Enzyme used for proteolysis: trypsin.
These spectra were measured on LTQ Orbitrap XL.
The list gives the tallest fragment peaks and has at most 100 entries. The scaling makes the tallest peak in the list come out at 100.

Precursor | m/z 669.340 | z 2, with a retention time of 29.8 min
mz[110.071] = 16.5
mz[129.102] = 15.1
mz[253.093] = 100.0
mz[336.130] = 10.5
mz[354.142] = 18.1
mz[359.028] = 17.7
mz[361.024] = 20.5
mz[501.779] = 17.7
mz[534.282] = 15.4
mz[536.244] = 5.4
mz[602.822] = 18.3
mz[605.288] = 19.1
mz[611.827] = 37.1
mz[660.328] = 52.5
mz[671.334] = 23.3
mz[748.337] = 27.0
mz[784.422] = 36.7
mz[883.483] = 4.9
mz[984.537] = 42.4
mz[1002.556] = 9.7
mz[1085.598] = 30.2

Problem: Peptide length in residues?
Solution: 11 amino acid residues.

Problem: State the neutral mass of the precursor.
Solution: Applying (m/z − 1.00728) × 2 yields 1336.665 Da.

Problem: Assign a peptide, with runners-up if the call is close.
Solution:
1. DHTTVLHAC(cam)RK, 99%

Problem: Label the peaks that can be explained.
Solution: 253.09 is b2, 660.33 is precursor-18^2, 984.54 is y8, 611.83 is y10^2, 784.42 is y6, 1085.60 is y9, 671.33 is y5, 602.82 is y10-18^2, 354.14 is b3, 110.07 is imm H, 534.28 is y4, 129.10 is y1-18, 336.13 is b3-18, 536.24 is b5-18, 883.48 is y7

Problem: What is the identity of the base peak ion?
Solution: m/z: 253.093 | Ion: b2 | Description: the first 2 residues (DH), charge 1+